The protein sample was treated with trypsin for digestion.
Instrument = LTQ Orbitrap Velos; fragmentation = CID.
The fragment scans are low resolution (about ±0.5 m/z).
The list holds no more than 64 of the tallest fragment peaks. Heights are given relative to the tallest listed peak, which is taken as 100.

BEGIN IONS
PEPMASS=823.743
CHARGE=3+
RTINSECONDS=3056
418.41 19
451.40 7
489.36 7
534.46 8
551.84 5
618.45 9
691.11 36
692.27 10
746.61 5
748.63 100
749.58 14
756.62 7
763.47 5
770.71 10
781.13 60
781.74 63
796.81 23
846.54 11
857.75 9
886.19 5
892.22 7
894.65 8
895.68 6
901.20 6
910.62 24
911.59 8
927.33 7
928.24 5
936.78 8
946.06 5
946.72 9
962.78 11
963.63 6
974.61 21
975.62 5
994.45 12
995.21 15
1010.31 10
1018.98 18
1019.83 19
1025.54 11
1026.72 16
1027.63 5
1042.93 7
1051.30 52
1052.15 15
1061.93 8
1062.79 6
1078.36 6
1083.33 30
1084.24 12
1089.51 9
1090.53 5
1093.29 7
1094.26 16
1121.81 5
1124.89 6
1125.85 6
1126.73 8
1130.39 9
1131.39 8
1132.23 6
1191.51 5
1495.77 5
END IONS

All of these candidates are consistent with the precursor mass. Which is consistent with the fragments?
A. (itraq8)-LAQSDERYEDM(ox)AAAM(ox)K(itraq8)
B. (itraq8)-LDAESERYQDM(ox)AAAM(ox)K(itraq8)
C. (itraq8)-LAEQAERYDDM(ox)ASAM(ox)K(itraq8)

C, peptide (itraq8)-LAEQAERYDDM(ox)ASAM(ox)K(itraq8). Matching b and y ions: 9 for A, 7 for B and 18 for C.

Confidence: confident
Fragment matches:
748.63	b10++
691.11	b9++
974.61	y6
418.41	b1
1026.72	y15++
1010.31	b15++
857.75	b12++
1089.51	y7
618.45	b3
946.72	b6
936.78	b14++
756.62	y4
489.36	b2
451.40	y1
901.20	b13++
1090.53	y7 13C
975.62	y6 13C
746.61	b4
1495.77	b10